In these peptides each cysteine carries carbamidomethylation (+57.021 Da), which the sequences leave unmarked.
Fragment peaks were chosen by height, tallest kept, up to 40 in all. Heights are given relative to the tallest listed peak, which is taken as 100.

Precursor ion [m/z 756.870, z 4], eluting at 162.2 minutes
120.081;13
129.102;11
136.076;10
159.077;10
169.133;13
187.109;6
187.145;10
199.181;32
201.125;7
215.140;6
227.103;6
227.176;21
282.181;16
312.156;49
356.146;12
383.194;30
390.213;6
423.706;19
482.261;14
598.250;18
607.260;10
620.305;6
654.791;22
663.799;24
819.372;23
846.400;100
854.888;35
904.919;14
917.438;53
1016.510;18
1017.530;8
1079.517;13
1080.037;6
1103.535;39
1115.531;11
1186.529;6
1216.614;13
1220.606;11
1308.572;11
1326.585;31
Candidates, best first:
1) ESGGHHYVNMTLPVDAVISVAPEETWGK picked at isotope +1 | good
Formula: C134H203N35O43S | Intensity explained: 77% | Observed mass: 3023.451 Da (M+1 peak)
Ions assigned:
y3 390.213
y5 620.305
y7 846.400
y7 2+ 423.706
y8 917.438
y9 1016.510
y10 1103.535
y11 1216.614
b11 2+ 607.260
b12 1326.585
b12 2+ 663.799
b15 2+ 819.372
b16 2+ 854.888
y1-H2O 129.102
y2-NH3 187.109
b11-H2O 2+ 598.250
b12-H2O 1308.572
b12-H2O 2+ 654.791
internal-TL-CO 187.145
internal-IS 201.125
internal-TL 215.140
internal-PE 227.103
internal-PVD 312.156
internal-PEE 356.146
internal-PVDA 383.194
internal-PVDAV 482.261
Y immonium 136.076

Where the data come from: Sampled organism(s): Homo sapiens. Sample details: strain: MCF7; material: cell line. For digestion, trypsin was used. MS2 fragmentation method: HCD.